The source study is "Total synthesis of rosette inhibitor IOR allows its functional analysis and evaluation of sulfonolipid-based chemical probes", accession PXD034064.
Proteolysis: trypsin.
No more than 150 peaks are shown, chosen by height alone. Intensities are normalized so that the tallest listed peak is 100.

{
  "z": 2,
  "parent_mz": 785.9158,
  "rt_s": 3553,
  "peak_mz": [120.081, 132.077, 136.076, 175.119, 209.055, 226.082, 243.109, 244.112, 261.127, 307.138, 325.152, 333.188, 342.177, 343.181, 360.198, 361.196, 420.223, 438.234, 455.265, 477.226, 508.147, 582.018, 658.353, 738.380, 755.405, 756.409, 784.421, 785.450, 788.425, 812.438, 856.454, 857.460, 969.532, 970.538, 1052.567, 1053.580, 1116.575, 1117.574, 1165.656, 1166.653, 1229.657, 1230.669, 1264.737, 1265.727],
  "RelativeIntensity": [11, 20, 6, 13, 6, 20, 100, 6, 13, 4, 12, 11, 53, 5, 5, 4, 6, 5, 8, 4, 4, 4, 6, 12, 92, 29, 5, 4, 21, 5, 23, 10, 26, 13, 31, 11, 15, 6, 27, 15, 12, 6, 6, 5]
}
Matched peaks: y1 (175.119); b2-NH3 (226.082); b2 (243.109); b2 isotope (244.112); internal IM(ox) (261.127); b3-NH3 (325.152); y3 (333.188); b3 (342.177); b3 isotope (343.181); internal VIM(ox) (360.198); b4-NH3 (438.234); b4 (455.265); y6 (658.353); y7-NH3 (738.380); y7 (755.405); y7 isotope (756.409); y8 (856.454); y8 isotope (857.460); y9 (969.532); y9 isotope (970.538); y10-CH4SO (1052.567); y10 (1116.575); y10 isotope (1117.574); y11-CH4SO (1165.656); y11-CH4SO isotope (1166.653); y11 (1229.657); y11 isotope (1230.669)
Call: NQVIM(ox)LTPPVESAR
Posterior probability: 0.99
Other possibilities: none in contention
Modified residues: oxidation on M5
Monoisotopic mass: 1569.8185 Da
Error: -0.9 ppm
Bonds covered: 9 of 13
From protein: Dynein heavy chain, cytoplasmic (PTSG_05192, F2UAS2)
Residues: 912-925
Measured neutral mass: 1569.817 Da